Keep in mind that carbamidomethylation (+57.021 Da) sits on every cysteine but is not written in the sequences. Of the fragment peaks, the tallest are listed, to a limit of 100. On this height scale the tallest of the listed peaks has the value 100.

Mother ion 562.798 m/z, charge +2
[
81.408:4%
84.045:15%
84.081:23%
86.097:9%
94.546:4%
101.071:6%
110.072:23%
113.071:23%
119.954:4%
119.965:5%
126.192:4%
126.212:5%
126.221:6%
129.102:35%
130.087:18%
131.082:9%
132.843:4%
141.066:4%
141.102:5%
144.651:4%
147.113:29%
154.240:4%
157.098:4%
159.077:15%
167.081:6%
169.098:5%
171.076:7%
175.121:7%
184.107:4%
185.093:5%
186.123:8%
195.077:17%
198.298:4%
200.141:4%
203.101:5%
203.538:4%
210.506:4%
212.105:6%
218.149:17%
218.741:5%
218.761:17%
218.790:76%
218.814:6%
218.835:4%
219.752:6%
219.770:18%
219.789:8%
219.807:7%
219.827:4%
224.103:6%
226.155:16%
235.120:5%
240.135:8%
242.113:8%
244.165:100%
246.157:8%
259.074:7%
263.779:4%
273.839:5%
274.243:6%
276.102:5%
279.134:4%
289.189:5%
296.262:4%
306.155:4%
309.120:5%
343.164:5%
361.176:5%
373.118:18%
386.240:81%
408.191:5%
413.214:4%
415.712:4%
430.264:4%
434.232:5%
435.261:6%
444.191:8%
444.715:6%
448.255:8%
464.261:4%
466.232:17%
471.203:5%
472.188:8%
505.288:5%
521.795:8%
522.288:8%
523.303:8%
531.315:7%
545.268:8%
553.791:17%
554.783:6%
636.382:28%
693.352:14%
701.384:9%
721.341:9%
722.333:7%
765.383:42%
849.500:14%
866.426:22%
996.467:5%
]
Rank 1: QM[+15.9949]NVLHPAAK
Reliability: confident, 99%
Next best: none
Modifications: oxidation on M2 | Monoisotopic mass: 1123.5808 Da | Bond coverage: 7 of 9 | Protein's organism: Drosophila melanogaster | Neutral mass: 1123.581 Da | Order not shown by the fragments: Q1-M2, N3-V4
Assigned peaks: y4 = 386.240; y1-H2O = 129.102; y1 = 147.113; y6 = 636.382; Imm-K-NH3 = 84.081; Imm-H = 110.072; y1-NH3 = 130.087; b3-NH3 = 373.118; precursor-H2O^2 = 553.791; y2 = 218.149; Imm-Q-NH3 = 84.045; y8 = 849.500; b6-H2O = 721.341; Imm-L/I = 86.097; internal PAA = 240.135; y5 = 523.303; b4-NH3 = 472.188; b2-NH3 = 259.074; b6-NH3 = 722.333; a1 = 101.071; b2-CH4SO = 212.105; y3 = 289.189; b4-H2O = 471.203; b6-H2O^2 = 361.176; b2 = 276.102; internal NVLH = 464.261; internal HPA = 306.155; y2-H2O = 200.141

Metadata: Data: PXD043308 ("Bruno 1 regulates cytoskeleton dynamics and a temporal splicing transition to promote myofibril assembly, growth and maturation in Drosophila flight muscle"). Sample source (organism): Drosophila melanogaster. The sample: material: flight muscle. Peptides were produced with trypsin as the protease. Spectra from Q Exactive HF, fragmentation method HCD.